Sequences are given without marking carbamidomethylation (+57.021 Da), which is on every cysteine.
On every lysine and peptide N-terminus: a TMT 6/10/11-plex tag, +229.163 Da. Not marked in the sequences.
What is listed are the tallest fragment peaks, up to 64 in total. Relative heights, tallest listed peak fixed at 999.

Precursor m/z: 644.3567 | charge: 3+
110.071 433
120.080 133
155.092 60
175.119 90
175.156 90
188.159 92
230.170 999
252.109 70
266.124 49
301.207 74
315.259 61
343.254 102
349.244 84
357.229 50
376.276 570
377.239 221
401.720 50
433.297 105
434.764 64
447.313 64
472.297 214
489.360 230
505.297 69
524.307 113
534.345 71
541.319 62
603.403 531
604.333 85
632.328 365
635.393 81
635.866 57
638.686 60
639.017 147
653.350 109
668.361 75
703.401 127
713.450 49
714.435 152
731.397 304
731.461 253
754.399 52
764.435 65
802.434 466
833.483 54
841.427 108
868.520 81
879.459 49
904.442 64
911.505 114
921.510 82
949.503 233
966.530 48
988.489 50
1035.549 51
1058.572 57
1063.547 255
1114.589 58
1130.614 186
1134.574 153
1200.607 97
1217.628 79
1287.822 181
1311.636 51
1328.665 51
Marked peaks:
y1 +K: 376.276
y2 +L: 489.360
y3 +N: 603.403
y4 +Q: 731.461
y5 +H: 868.520
y5²⁺: 434.764
b1 +L: 343.254
b2 +E: 472.297
b3 +C: 632.328
b4 +V: 731.397
b5 +A: 802.434
b6 +F: 949.503
b7 +N: 1063.547
b8 +H: 1200.607
b9 +Q: 1328.665
y4-H2O: 713.450
y4-NH3: 714.435
b9-NH3: 1311.636
a1: 315.259
a3: 604.333
a4: 703.401
a6: 921.510
a7: 1035.549
parent-NH3³⁺: 638.686
int. NH: 252.109
int. HQ: 266.124
imm. H: 110.071
imm. F: 120.080
whole tag: 230.170
Putative IDs:
  LECVAFNHQNLK - 0.99
Mods: only the fixed ones; Error: -0.9 ppm; Share of listed intensity explained: 67%; Cleavages seen: 11 of 11; Protein: Fibronectin type-III domain-containing protein 3A (Fndc3a, Q8BX90); Location: 957-968; Taxon: Mus musculus

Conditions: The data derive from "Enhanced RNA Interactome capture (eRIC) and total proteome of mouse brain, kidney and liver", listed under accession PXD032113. The sample comes from Mus musculus. Ex vivo enhanced RNA interactome capture (eRIC) was used to define the RNA-bound proteomes of mouse brain, kidney and liver, comparing UV-crosslinked organ cryosections with non-crosslinked controls and with the total proteome input. The sample: strain: C57BL/6J; genotype: wild type. Peptides were generated by digestion with trypsin. Tandem mass spectra were obtained on Orbitrap Fusion Lumos.